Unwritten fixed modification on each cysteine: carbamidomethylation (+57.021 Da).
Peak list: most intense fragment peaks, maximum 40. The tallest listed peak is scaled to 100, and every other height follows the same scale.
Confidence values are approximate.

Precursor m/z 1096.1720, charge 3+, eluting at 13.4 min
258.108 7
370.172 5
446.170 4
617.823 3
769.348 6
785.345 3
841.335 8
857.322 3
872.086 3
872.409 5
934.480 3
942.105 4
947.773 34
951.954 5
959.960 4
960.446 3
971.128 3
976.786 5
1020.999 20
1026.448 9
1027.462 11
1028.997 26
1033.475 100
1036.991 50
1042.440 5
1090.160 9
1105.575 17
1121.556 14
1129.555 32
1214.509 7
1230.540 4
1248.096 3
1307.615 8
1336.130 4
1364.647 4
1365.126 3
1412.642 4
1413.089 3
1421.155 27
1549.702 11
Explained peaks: 258.11 internal-P[Oxidation]GS; 446.17 b5; 617.82 y13^2; 934.48 y10; 951.95 y20^2; 1033.48 y34^3; 1036.99 y22^2; 1090.16 prec-H2O^3; 1129.56 y24^2; 1214.51 b14; 1307.62 y28^2; 1336.13 y29^2; 1364.65 y30^2; 1412.64 y31-NH3^2; 1421.16 y31^2; 1549.70 y34^2
Leading candidate: GMP[Oxidation]GSP[Oxidation]GGPGSDGKP[Oxidation]GPP[Oxidation]GSQGESGRPGPP[Oxidation]GPSGPR (prob. 0.20); or GMP[Oxidation]GSP[Oxidation]GGPGSDGKP[Oxidation]GPP[Oxidation]GSQGESGRP[Oxidation]GPPGPSGPR (prob. 0.15); or something unlisted (prob. 0.65)
These differ only in where the modification sits.

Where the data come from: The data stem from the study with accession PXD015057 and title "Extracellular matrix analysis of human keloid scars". Source organism: Homo sapiens. The sample: material: dermis (de-epithelialized skin); extract: 4 M guanidine hydrochloride (integral ECM fraction). Protease: trypsin. What were the spectra measured on? Q Exactive.